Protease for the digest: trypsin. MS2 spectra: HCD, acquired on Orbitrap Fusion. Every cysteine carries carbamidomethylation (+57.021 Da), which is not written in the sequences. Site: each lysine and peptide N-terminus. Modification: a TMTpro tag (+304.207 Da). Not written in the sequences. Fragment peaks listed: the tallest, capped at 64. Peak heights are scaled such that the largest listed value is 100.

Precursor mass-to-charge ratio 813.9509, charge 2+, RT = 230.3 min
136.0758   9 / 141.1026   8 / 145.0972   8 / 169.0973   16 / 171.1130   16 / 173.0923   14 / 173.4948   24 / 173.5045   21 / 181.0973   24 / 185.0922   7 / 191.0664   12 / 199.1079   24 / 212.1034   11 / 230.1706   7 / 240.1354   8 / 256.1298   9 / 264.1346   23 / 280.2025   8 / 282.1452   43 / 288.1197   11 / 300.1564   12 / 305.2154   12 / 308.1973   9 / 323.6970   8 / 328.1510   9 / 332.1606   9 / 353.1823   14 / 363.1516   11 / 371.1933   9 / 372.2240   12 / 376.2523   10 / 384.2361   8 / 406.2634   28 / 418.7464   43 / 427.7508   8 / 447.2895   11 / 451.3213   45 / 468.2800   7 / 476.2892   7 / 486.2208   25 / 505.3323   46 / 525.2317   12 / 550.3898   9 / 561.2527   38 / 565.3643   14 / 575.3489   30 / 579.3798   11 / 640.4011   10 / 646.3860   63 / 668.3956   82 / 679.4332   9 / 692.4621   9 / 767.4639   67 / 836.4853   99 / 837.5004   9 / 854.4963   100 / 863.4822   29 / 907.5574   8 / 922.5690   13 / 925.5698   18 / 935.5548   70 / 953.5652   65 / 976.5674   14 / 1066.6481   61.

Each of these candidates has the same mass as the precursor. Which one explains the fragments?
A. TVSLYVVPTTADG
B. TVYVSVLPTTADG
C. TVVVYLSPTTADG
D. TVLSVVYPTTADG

B
A count of matched b and y ions gives 6 for A, 10 for B, 6 for C and 6 for D.

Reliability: secure
Marked peaks: 854.50 [b5]; 836.49 [b5-H2O]; 668.40 [b3]; 935.55 [b6-H2O]; 767.46 [b4]; 953.57 [b6]; 1066.65 [b7]; 505.33 [b2]; 282.15 [PTT-H2O internal]; 561.25 [y6]; 406.26 [b1]; 486.22 [PTTAD internal]; 181.10 [PT-H2O internal]; 199.11 [PT internal]; 925.57 [a6]; 171.11 [PT-CO internal]; 173.09 [TA internal]; 305.22 [tag ion]; 191.07 [y2]; 300.16 [PTT internal]; 363.15 [y4]; 288.12 [TAD internal]; 640.40 [a3]; 371.19 [PTTA internal]; 136.08 [immonium Y]; 145.10 [TA-CO internal]
Likely interfering peptide: AETSLGIPSPTEISAEVK (3+), giving 451.32 [y1]; 550.39 [y2]; 679.43 [y3]; 837.50 [y5]; 863.48 [b6]; 976.57 [b7]